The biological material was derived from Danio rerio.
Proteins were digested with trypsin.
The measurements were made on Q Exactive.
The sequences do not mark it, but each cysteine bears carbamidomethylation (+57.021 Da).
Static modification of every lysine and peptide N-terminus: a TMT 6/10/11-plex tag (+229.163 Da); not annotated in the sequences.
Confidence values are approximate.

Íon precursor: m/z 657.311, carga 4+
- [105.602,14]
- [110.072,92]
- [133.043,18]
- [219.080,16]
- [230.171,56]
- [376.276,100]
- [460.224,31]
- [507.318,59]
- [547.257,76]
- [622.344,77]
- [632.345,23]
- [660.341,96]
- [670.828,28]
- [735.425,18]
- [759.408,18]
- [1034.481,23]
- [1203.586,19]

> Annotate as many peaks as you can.
376.276: y1; 507.318: y2; 622.344: y3; 735.425: y4; 460.224: b2; 547.257: b3; 660.341: b4; 759.408: b5; 1203.586: b9; 670.828: b10²⁺; 632.345: a4; 110.072: immonium H; 133.043: immonium C(cam); 230.171: whole tag

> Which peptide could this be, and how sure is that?
DDSIVCNIGHFDCEIDMK
Estimated confidence: 99%
Other contenders: none

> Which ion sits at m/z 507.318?
Peak m/z 507.318 -> y2: the last 2 residues (MK), charge 1+.

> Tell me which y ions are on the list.
y1, y2, y3 and y4.

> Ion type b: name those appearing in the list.
b2, b3, b4, b5, b9 and b10.